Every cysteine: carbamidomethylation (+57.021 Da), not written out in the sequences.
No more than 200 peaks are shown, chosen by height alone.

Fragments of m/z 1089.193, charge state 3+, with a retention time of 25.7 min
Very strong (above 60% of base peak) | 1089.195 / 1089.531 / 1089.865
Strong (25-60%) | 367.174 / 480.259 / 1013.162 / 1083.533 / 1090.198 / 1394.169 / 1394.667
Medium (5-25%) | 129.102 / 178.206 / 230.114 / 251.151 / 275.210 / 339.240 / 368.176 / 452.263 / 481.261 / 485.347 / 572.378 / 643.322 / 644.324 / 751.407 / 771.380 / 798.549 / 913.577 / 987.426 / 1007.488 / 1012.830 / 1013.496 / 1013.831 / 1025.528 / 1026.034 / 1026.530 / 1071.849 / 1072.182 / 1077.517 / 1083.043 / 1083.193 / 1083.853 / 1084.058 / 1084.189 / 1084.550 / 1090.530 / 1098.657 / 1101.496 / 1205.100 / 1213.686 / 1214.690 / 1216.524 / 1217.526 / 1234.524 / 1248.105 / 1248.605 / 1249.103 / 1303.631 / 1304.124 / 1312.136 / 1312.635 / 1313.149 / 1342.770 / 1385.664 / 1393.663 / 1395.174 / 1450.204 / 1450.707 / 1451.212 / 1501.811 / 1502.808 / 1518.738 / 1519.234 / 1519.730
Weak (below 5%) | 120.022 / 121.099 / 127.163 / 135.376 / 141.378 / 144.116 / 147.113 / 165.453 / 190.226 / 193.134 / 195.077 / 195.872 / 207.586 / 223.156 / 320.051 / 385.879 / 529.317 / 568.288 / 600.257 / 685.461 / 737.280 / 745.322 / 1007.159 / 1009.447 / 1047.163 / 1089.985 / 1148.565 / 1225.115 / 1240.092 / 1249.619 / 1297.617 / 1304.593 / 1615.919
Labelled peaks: 129.102 y1-H2O, 147.113 y1, 223.156 internal HL-CO, 230.114 b2, 251.151 internal HL, 275.210 y2, 339.240 internal PLK, 367.174 b3, 368.176 b3+i, 452.263 a4, 480.259 b4, 481.261 b4+i, 485.347 y4, 572.378 y5, 600.257 b10-NH3^2, 643.322 b5, 644.324 b5+i, 685.461 y6, 751.407 y13^2, 771.380 b6, 798.549 y7, 913.577 y8, 1012.830 y27^3, 1013.162 y27^3+i, 1013.496 y27^3+2i, 1013.831 y27^3+3i, 1025.528 y19^2, 1026.034 y19^2+i, 1026.530 y19^2+2i, 1083.043 y20^2, 1083.193 precursor-H2O^3, 1083.533 precursor-NH3^3, 1089.195 precursor^3, 1089.531 precursor^3+i, 1089.865 precursor^3+2i, 1090.198 precursor^3+3i, 1098.657 y10, 1101.496 b9, 1213.686 y11, 1214.690 y11+i, 1216.524 b10, 1217.526 b10+i, 1234.524 b22^2, 1248.105 y23^2, 1248.605 y23^2+i, 1249.103 y23^2+2i, 1303.631 y24-NH3^2, 1304.124 y24-NH3^2+i, 1312.136 y24^2, 1312.635 y24^2+i, 1393.663 y25^2, 1394.169 y25^2+i, 1394.667 y25^2+2i, 1395.174 y25^2+3i, 1450.204 y26^2, 1450.707 y26^2+i, 1451.212 y26^2+2i, 1501.811 y13, 1502.808 y13+i, 1518.738 y27^2, 1519.234 y27^2+i, 1519.730 y27^2+2i
Likeliest peptide: TQHLYQSNEN[+0.9840]SSSSSICKDNADLLSPLKK
Conf.: 99%
Other possibilities: none close
Theoretical neutral mass: 3264.5569 Da
Matched intensity: 82%
Protein match: Histone-lysine N-methyltransferase SETD5 (SETD5, Q9C0A6)
Protein positions: 805-833
Precursor neutral mass: 3264.557 Da

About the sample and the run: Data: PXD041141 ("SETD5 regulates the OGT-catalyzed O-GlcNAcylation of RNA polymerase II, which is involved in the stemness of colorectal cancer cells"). The biological material was derived from Homo sapiens. Sample details: material: cells; genotype: overexpression of Flag-tagged SETD5 and OGT; treatment: Thiamet-G (OGA inhibitor); extract: anti-FLAG immunoprecipitation, SETD5 gel band in-gel tryptic digest. The proteins were cleaved with trypsin. Mass spectrometer: Orbitrap Fusion Lumos. Fragmentation method: HCD.